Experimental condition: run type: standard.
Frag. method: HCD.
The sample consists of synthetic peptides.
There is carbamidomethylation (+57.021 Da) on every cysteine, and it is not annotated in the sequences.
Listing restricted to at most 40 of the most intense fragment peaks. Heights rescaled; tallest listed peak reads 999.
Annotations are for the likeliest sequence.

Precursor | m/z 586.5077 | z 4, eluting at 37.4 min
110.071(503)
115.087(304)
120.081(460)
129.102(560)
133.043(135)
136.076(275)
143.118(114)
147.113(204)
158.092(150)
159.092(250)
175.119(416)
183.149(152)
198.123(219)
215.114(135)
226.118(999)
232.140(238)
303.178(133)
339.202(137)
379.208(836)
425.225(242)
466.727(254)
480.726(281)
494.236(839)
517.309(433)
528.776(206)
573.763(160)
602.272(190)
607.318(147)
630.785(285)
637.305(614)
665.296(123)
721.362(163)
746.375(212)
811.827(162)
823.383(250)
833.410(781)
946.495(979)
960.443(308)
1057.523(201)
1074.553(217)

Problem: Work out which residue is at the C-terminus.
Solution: Arginine, i.e. R.

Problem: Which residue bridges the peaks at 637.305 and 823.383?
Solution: The residue mass of tryptophan (W) is 186.079, which matches the gap of 186.078.

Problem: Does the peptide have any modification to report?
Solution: No.

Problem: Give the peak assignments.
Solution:
175.119	y1 +R
232.140	y2 +G
379.208	y3 +F
494.236	y4 +D
607.318	y5 +I
721.362	y6 +N
425.225	b5
637.305	b7 +PD
823.383	b8 +W
960.443	b9 +H
480.726	b9(2+)
573.763	b10(2+) +W
602.272	b11(2+) +G
630.785	b12(2+) +G
811.827	b15(2+) +CSD
158.092	y1-NH3
215.114	y2-NH3
110.071	imm. H
120.081	imm. F
133.043	imm. C(cam)
159.092	imm. W

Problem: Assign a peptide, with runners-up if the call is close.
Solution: RGPGGPDWHWGGCSDNIDFGR
Chance of being right: 0.99

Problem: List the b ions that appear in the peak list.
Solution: b5, b7, b8, b9, b10, b11, b12 and b15.

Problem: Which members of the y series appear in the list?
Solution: y1, y2, y3, y4, y5 and y6.

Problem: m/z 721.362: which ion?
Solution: Assignment for m/z 721.362: y6, i.e. the last 6 residues (NIDFGR), charge 1+.